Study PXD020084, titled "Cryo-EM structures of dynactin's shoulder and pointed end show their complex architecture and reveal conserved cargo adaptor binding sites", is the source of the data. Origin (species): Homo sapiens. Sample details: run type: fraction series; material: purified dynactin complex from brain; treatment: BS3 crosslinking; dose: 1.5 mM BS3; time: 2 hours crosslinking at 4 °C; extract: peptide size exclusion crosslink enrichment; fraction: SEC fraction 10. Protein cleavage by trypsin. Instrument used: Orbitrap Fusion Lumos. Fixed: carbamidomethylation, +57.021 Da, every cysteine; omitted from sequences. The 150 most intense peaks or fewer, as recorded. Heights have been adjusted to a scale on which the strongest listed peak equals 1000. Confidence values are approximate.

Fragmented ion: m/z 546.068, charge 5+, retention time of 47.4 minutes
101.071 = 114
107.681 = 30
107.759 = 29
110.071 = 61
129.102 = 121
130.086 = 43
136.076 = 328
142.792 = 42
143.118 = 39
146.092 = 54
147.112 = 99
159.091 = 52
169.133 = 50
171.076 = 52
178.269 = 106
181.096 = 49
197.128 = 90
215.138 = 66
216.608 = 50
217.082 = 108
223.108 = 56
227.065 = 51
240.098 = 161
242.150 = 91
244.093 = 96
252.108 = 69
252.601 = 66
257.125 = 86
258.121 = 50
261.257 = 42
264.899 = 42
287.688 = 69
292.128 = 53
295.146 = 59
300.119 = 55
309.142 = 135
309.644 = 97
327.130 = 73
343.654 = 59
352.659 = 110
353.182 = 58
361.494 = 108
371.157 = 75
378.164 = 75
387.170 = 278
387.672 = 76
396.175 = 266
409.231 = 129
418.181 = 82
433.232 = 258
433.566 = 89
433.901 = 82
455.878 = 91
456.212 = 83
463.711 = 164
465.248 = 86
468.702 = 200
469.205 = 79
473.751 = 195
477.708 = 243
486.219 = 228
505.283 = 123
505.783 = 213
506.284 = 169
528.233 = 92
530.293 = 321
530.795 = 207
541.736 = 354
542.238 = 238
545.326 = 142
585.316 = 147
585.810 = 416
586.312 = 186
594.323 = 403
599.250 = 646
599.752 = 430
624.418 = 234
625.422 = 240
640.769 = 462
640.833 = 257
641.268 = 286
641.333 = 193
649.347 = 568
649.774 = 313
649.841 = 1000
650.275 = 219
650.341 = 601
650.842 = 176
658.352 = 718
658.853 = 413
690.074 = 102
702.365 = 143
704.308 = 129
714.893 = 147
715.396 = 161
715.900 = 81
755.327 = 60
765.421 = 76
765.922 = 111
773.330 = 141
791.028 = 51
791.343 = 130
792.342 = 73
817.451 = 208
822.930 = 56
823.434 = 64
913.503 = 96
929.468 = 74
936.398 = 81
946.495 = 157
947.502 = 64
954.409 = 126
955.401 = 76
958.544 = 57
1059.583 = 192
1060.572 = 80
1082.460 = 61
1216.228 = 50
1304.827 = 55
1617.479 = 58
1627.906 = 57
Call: HNHDLSSYQDTIQQLENELRGTK
Conf.: 0.99
Molecular formula: C114H180N36O42; Calculated mass: 2725.3056 Da; Matched intensity: 75%; Bond coverage: 16 of 22; Source protein: Neurofilament medium polypeptide (NEFM, P07197); Position in protein: 352-374; Taxon: Homo sapiens; Precursor neutral mass: 2725.304 Da; Order not fixed by the main ion series: H1-N2, H3-D4, N17-E18, L19-T22
Annotated peaks:
101.071	Imm-Q
110.071	Imm-H
129.102	y1-H2O
130.086	y1-NH3
136.076	Imm-Y
147.112	y1
197.128	int TI-H2O
215.138	int TI
217.082	int DT
242.150	int IQ
244.093	int QD
252.108	b2
252.601	b4(2+)
257.125	int QQ
287.688	y5(2+)
292.128	int YQ
309.142	b5(2+)
309.644	b5(2+) M+1
343.654	b6-H2O(2+)
352.659	b6(2+)
361.494	b9(3+)
371.157	b3-H2O
387.170	b7-H2O(2+)
387.672	b7-H2O(2+) M+1
396.175	b7(2+)
409.231	y7(2+)
468.702	b8-H2O(2+)
469.205	b8-H2O(2+) M+1
473.751	y8(2+)
477.708	b8(2+)
486.219	int LENE
530.293	y9(2+)
530.795	y9(2+) M+1
541.736	b9(2+)
542.238	b9(2+) M+1
585.316	y10-H2O(2+)
585.810	y10-NH3(2+)
586.312	y10-NH3(2+) M+1
594.323	y10(2+)
599.250	b10(2+)
599.752	b10(2+) M+1
640.769	b11-H2O(2+)
641.268	b11-H2O(2+) M+1
649.347	y11-H2O(2+)
649.774	b11(2+)
649.841	y11-NH3(2+)
650.275	b11(2+) M+1
650.341	y11-NH3(2+) M+1
650.842	y11-NH3(2+) M+2
658.352	y11(2+)
658.853	y11(2+) M+1
704.308	b6
714.893	y12(2+)
715.396	y12(2+) M+1
715.900	y12(2+) M+2
765.421	y13(2+)
765.922	y13(2+) M+1
773.330	b7-H2O
791.343	b7
792.342	b7 M+1
817.451	y7
822.930	y14(2+)
823.434	y14(2+) M+1
929.468	y8-NH3
936.398	b8-H2O
946.495	y8
947.502	y8 M+1
954.409	b8
1059.583	y9
1082.460	b9